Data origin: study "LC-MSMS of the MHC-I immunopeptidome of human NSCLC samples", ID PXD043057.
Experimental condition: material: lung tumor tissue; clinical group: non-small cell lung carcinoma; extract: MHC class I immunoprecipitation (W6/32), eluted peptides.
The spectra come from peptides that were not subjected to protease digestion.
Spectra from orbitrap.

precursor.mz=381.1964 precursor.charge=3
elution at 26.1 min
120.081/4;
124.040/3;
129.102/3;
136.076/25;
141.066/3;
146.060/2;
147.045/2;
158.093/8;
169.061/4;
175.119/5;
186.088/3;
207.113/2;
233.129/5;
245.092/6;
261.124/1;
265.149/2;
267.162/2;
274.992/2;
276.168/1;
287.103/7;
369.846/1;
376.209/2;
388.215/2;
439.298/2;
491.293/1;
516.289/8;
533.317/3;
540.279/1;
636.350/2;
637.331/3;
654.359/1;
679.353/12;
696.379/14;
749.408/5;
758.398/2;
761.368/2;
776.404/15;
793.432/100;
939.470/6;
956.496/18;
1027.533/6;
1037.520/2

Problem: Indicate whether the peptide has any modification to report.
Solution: No modifications to list.

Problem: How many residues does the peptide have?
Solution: 9 residues.

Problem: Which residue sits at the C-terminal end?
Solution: R (arginine).

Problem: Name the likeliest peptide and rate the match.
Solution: NAYPYTRTR - 99%

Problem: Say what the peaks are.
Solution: 136.076 is immonium Y; 158.093 is a2+; 169.061 is b2-NH3+; 175.119 is y1+; 186.088 is b2+; 233.129 is int YP-CO; 261.124 is int YP; 265.149 is y6+++; 267.162 is y4++; 276.168 is y2+; 388.215 is y6-H2O++; 516.289 is y4-NH3+; 533.317 is y4+; 679.353 is y5-NH3+; 696.379 is y5+; 776.404 is y6-NH3+; 793.432 is y6+; 939.470 is y7-NH3+; 956.496 is y7+; 1027.533 is y8+